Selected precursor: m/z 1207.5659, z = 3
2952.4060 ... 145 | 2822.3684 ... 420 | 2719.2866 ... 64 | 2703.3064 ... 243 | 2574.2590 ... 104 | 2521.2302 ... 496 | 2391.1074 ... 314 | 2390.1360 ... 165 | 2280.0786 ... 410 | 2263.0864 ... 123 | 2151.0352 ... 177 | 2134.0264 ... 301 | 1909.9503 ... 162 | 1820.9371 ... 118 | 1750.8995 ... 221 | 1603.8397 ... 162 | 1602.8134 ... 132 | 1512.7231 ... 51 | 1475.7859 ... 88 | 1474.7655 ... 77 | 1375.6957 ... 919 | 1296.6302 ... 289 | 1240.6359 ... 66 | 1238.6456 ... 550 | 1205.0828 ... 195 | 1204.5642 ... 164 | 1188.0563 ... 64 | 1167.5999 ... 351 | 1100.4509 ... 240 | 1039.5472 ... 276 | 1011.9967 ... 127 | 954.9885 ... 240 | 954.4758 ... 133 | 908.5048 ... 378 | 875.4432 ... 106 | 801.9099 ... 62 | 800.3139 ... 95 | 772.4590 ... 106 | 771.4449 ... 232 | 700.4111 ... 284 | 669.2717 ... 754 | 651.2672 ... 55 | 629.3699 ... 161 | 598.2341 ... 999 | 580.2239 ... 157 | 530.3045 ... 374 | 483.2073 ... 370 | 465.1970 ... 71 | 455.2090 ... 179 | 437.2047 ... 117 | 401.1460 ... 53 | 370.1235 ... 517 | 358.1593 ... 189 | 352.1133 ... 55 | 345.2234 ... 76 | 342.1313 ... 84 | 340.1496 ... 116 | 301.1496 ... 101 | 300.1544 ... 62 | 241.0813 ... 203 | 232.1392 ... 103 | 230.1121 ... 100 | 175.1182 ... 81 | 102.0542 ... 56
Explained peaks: 175.1182 (y1) | 232.1392 (y2) | 345.2234 (y3) | 530.3045 (y5) | 629.3699 (y6) | 700.4111 (y7) | 771.4449 (y8) | 908.5048 (y9) | 1039.5472 (y10) | 1167.5999 (y11) | 1238.6456 (y12) | 1375.6957 (y13) | 1474.7655 (y14) | 1602.8134 (y16) | 801.9099 (y16²⁺) | 875.4432 (y17²⁺) | 1820.9371 (y18) | 954.4758 (y19²⁺) | 1011.9967 (y20²⁺) | 2151.0352 (y21) | 2280.0786 (y22) | 1204.5642 (y23²⁺) | 2521.2302 (y24) | 1296.6302 (y25²⁺) | 2952.4060 (y28) | 241.0813 (b2) | 370.1235 (b3) | 483.2073 (b4) | 598.2341 (b5) | 669.2717 (b6) | 800.3139 (b7) | 1100.4509 (b10) | 2134.0264 (y21-NH3) | 2263.0864 (y22-NH3) | 2390.1360 (y23-H2O) | 2391.1074 (y23-NH3) | 2574.2590 (y25-H2O) | 2703.3064 (y26-NH3) | 352.1133 (b3-H2O) | 465.1970 (b4-H2O) | 580.2239 (b5-H2O) | 651.2672 (b6-H2O) | 342.1313 (a3) | 455.2090 (a4) | 230.1121 (int. TQ) | 300.1544 (int. LDA) | 301.1496 (int. TQA) | 340.1496 (int. ELD-H2O) | 358.1593 (int. ELD) | 102.0542 (imm. E)
Ranked matches:
1. (pyro)-QEELDAMTQALQEQDSAFGAVHAQMHAAVGQLGR [near certain, 99%]
Modifications: cyclisation to pyroglutamate on the N-terminus | Theoretical neutral mass: 3619.6784 Da | Error: -0.7 ppm | Explained intensity: 86% | Cleavages seen: 29 of 33 | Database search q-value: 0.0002 | Stretches of unproven order: Q1-E2, T8-Q9, G19-A20, G30-Q31

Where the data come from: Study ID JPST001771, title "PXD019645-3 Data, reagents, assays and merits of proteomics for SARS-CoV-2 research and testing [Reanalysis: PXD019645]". The sample: material: cells. Protease used: trypsin. The mass spectrometer used for acquisition was Orbitrap Fusion Lumos.